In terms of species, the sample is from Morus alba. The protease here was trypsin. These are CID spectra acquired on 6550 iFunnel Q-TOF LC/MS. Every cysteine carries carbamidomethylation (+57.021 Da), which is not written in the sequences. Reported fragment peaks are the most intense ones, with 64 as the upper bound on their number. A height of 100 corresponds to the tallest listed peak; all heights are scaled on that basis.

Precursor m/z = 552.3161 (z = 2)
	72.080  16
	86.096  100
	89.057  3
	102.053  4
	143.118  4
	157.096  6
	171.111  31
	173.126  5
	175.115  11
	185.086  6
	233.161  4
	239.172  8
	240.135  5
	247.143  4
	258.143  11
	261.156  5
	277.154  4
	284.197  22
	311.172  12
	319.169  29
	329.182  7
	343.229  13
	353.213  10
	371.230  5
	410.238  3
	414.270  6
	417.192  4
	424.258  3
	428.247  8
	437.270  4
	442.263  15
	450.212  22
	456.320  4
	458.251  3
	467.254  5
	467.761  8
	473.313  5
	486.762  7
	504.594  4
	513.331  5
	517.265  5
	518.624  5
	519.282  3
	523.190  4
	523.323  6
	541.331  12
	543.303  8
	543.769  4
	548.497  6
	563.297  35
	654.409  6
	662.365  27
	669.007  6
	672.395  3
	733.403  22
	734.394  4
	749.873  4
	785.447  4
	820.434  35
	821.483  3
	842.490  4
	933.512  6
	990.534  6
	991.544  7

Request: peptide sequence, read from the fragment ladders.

Precursor m/z 552.3161, charge 2+, neutral mass 1102.618 Da.

y ladder as read from the C-terminus, with water plus a proton (19.018) as the base:
y1 175.115: +156.097 = R
y3 319.169: +144.054 = a gap that may be G + S (this step gives no order)
y4 450.212: +131.043 = M
y5 563.297: +113.085 = L/I
y6 662.365: +99.068 = V
y7 733.403: +71.038 = A
y8 820.434: +87.031 = S
y9 933.512: +113.078 = L/I
y10 990.534: +57.022 = G
MH+ exceeds the last y ion by 113.09, corresponding to L/I

b-ion ladder, read starting at the N-terminus, from a single proton (1.007):
b2 171.111: +170.104 = a gap that may be A + V, or G + L/I (this step gives no order)
b3 284.197: +113.086 = L/I
b4 371.230: +87.033 = S
b5 442.263: +71.033 = A
b6 541.331: +99.068 = V
b7 654.409: +113.078 = L/I
b8 785.447: +131.038 = M
The last b ion falls 300.17 short of MH+ minus water, which corresponds to a gap that this step does not resolve

Result: LGLSAVLM[144.054]R, incomplete where a mass is shown. L stands for leucine or isoleucine, which have the same mass.

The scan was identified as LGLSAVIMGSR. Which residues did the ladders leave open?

GS weighs 144.053, for the gap of 144.054.
Whole peptide: calculated 1102.617 Da, measured 1102.618.

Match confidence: 0.99
Ions assigned: 72.080 [immonium V], 86.096 [immonium L/I], 143.118 [a(2)], 171.111 [b(2)], 175.115 [y(1)], 240.135 [internal-GLS-H2O], 258.143 [internal-GLS], 284.197 [b(3)], 319.169 [y(3)], 329.182 [internal-GLSA], 353.213 [b(4)-H2O], 371.230 [b(4)], 414.270 [a(5)], 424.258 [b(5)-H2O], 442.263 [b(5)], 450.212 [y(4)], 458.251 [y(9)-H2O++], 467.254 [y(9)++], 486.762 [y(10)-H2O++], 523.323 [b(6)-H2O], 541.331 [b(6)], 543.303 [parent-H2O++], 563.297 [y(5)], 654.409 [b(7)], 662.365 [y(6)], 733.403 [y(7)], 785.447 [b(8)], 820.434 [y(8)], 842.490 [b(9)], 933.512 [y(9)], 990.534 [y(10)], 991.544 [y(10) isotope]